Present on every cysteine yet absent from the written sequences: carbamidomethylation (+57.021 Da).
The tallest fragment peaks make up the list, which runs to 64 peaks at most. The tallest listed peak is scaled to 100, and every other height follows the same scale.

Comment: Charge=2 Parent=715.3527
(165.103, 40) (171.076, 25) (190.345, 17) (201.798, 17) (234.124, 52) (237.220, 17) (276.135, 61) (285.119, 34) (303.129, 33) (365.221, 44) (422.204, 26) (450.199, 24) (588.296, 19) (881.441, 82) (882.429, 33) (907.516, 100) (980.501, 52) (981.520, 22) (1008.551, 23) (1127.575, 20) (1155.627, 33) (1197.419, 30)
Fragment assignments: y3 +FAK (365.221) | y8 (881.441) | y9 +V (980.501) | y10 +F (1127.575) | b3 +STN (303.129) | b4 +F (450.199) | b2-H2O (171.076) | b3-H2O (285.119) | a4 (422.204)
Proposed peptides:
- STNFVNSDTVFAK | 90%
Formula: C63H96N16O22 | Share of listed intensity explained: 42% | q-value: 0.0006 | Order taken from the database: S1-N3, N6-V10, F11-K13

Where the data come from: Conditions of this sample: organism: Plasmodium falciparum. Proteins were subjected to digestion with trypsin. Fragmentation technique: HCD.